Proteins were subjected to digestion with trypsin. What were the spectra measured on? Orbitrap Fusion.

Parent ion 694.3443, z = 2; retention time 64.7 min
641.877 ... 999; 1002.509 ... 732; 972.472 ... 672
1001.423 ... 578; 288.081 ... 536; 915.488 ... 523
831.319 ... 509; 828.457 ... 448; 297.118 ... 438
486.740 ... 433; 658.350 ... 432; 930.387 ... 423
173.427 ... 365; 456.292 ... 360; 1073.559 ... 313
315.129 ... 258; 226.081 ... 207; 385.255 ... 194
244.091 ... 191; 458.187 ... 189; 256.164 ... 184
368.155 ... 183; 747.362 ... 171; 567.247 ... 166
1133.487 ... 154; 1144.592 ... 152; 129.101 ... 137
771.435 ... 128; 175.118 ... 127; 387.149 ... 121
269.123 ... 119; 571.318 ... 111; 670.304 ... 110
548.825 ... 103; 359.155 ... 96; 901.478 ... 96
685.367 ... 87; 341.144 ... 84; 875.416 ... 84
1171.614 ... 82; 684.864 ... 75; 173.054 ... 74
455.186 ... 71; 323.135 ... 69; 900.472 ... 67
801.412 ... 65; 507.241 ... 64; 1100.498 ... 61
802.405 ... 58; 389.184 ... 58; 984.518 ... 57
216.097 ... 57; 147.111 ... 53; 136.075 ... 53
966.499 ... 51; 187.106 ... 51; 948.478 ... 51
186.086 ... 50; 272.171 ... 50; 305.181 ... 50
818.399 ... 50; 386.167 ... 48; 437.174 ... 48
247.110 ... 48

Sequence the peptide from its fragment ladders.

The precursor ion at m/z 694.3443 carries charge 2+, so its neutral mass is 1386.674 Da.

y ladder (C-terminus first), start = water + proton (19.018):
y1 175.118: +156.100 = R
y3 385.255: +210.137 = possibly L/I + P (order not shown)
y4 456.292: +71.037 = A
y5 571.318: +115.026 = D
y6 658.350: +87.032 = S
y7 771.435: +113.085 = L/I
y8 828.457: +57.022 = G
y9 915.488: +87.031 = S
y10 1002.509: +87.021 = S
y11 1073.559: +71.050 = A
y12 1144.592: +71.033 = A
From the final y ion to the full peptide (MH+): 243.09 = possibly D + Q, or E + N, or G + W (order not shown)

Reading from the N-terminal end, the b series starts at a proton (1.007):
b2 244.091: +243.084 = possibly D + Q, or E + N, or G + W (order not shown)
b3 315.129: +71.038 = A
b4 386.167: +71.038 = A

These steps get as far as {243.084}AASSGLSDA{210.137}R, leaving the gaps open. Any L could be I.

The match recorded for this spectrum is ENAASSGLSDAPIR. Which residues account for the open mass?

Gap 243.084 -> EN (243.086)
Gap 210.137 -> PI (210.137)
The whole peptide comes to 1386.674 Da, against 1386.674 measured.

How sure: secure, 99%
Ions assigned: 175.118 = y1 +R, 385.255 = y3 +PI, 456.292 = y4 +A, 571.318 = y5 +D, 658.350 = y6 +S, 771.435 = y7 +L, 828.457 = y8 +G, 915.488 = y9 +S, 1002.509 = y10 +S, 1073.559 = y11 +A, 1144.592 = y12 +A, 244.091 = b2 +EN, 315.129 = b3 +A, 386.167 = b4 +A, 984.518 = y10-H2O, 226.081 = b2-H2O, 297.118 = b3-H2O, 368.155 = b4-H2O, 455.186 = b5-H2O, 216.097 = a2, 186.086 = NA internal